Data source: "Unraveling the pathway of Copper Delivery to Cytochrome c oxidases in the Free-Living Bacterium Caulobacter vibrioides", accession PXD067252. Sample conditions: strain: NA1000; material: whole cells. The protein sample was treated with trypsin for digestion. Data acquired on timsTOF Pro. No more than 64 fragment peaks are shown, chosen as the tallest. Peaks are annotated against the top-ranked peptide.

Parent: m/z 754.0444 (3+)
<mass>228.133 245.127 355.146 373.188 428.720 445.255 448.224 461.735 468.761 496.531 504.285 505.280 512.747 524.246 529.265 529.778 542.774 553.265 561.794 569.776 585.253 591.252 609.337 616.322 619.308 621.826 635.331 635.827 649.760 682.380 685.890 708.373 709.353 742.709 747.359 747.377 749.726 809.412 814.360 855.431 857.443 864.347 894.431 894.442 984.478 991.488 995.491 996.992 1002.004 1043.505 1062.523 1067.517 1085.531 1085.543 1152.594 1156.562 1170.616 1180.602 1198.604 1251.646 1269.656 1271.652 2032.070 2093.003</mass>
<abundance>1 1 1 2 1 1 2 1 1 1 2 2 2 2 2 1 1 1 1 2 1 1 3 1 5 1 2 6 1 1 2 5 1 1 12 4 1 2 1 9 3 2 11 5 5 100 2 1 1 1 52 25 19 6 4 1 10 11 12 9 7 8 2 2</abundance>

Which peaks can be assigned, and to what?
* 504.29 = y4+
* 619.31 = y5+ +D
* 747.36 = y6+ +Q
* 894.43 = y7+ +F
* 991.49 = y8+ +P
* 1062.52 = y9+ +A
* 1002.00 = y17++
* 524.25 = b5+
* 708.37 = b7+ +LA
* 855.43 = b8+ +F
* 984.48 = b9+ +E
* 1085.53 = b10+ +T
* 1198.60 = b11+ +I
* 1269.66 = b12+ +A
* 635.33 = b12++
* 1043.51 = b19++
* 1067.52 = b10-H2O+
* 1180.60 = b11-H2O+
* 1251.65 = b12-H2O+
* 1170.62 = a11+
* 373.19 = int(PFQ)

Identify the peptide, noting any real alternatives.
GLSEHLAFETIAPFQDESLR
Estimated confidence: confident, 99%

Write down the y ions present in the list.
y4, y5, y6, y7, y8, y9 and y17.

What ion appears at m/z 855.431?
m/z 855.431 is due to b8+, that is, the first 8 residues (GLSEHLAF), charge 1+.

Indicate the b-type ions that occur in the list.
b5, b7, b8, b9, b10, b11, b12 and b19.

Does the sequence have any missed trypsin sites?
Missed sites: 0.